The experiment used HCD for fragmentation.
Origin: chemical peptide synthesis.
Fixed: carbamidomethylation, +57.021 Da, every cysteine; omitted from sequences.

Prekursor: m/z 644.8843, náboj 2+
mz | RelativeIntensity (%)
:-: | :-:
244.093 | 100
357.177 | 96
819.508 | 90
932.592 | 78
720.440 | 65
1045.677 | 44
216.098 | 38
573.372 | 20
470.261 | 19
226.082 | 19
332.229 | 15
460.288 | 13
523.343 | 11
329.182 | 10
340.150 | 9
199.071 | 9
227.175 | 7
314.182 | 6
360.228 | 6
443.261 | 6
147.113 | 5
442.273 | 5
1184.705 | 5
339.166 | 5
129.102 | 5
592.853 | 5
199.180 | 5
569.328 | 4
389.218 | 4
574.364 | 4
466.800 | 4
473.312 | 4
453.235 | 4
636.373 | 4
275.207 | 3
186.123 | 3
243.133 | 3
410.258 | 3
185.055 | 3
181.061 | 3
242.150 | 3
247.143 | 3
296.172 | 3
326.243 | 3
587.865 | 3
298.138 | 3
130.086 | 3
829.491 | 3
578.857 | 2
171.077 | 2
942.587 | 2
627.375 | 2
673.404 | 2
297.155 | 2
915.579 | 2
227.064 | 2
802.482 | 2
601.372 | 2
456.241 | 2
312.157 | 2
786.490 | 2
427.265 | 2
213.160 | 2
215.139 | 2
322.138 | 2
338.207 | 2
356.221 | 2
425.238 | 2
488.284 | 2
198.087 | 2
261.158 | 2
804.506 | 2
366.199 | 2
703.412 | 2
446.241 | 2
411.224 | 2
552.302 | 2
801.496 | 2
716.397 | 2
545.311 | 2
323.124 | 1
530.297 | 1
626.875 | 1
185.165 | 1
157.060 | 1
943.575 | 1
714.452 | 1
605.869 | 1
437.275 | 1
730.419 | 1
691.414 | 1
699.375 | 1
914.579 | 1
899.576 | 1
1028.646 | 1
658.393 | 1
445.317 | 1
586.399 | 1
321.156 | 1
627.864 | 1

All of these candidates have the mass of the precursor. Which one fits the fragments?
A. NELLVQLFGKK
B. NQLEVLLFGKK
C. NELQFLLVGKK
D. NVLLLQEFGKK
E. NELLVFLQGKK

Answer: E
Matched b and y fragment ions: 15 for A, 4 for B, 10 for C, 5 for D and 18 for E.

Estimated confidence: near certain
Peak assignments:
129.10 → y1-H2O
130.09 → y1-NH3
147.11 → y1
185.17 → int(LV-CO)
186.12 → int(GK)
199.18 → int(LL-CO)
213.16 → int(LV)
215.14 → int(EL-CO)
216.10 → a2
226.08 → b2-H2O
227.06 → b2-NH3
227.18 → int(LL)
242.15 → int(LQ)
243.13 → int(EL)
244.09 → b2
247.14 → int(VF)
261.16 → int(FL)
275.21 → y2
314.18 → int(QGK)
326.24 → int(LLV)
329.18 → a3
332.23 → y3
338.21 → int(ELL-H2O)
339.17 → b3-H2O
340.15 → b3-NH3
356.22 → int(ELL)
357.18 → b3
360.23 → int(LVF)
389.22 → int(FLQ)
410.26 → y7++
427.27 → int(LQGK)
442.27 → y4-H2O
443.26 → y4-NH3
446.24 → int(FLQG)
453.24 → b4-NH3
460.29 → y4
466.80 → y8++
470.26 → b4
473.31 → int(LLVF)
488.28 → int(VFLQ)
523.34 → y9++
552.30 → b5-NH3
569.33 → b5
573.37 → y5
578.86 → y10-H2O++
587.87 → y10++
636.37 → precursor-NH3++
699.38 → b6-NH3
703.41 → y6-NH3
716.40 → b6
720.44 → y6
802.48 → y7-NH3
819.51 → y7
932.59 → y8
1028.65 → y9-NH3
1045.68 → y9